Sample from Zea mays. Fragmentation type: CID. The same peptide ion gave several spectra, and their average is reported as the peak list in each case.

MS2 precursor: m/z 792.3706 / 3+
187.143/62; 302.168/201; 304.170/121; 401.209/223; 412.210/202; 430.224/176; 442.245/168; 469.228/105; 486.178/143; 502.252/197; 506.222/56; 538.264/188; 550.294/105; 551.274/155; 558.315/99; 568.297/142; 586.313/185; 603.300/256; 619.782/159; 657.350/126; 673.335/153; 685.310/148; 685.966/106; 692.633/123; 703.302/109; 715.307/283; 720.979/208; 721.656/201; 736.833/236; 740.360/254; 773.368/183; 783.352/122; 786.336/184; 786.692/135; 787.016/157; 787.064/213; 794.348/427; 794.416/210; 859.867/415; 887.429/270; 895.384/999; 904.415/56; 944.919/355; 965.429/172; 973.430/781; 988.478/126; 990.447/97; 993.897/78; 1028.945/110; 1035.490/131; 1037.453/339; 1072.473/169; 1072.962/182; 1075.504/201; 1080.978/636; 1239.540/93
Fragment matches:
187.143 → a2
302.168 → b3
401.209 → y3
412.210 → b4-H2O
430.224 → b4
469.228 → b5-H2O
502.252 → y4
558.315 → a6
568.297 → b6-H2O
586.313 → b6
603.300 → y5
619.782 → y10^2
657.350 → b7
720.979 → y19^3
736.833 → y12^2
740.360 → y6
786.692 → prec-NH3^3
787.016 → prec-NH3^3 isotope
794.348 → y13^2
859.867 → y14^2
887.429 → y7
895.384 → y15^2
944.919 → y16^2
973.430 → y17^2
988.478 → y8
990.447 → b10
1028.945 → y18-NH3^2
1037.453 → y18^2
1072.473 → y19-NH3^2
1072.962 → y19-NH3^2 isotope
1075.504 → y9
1080.978 → y19^2
Possible sequences:
1. TLSQGVAMDSFYSTFHTTPER (confident)
PTMs: none
Formula: C104H155N27O35S
Bonds covered: 17 of 20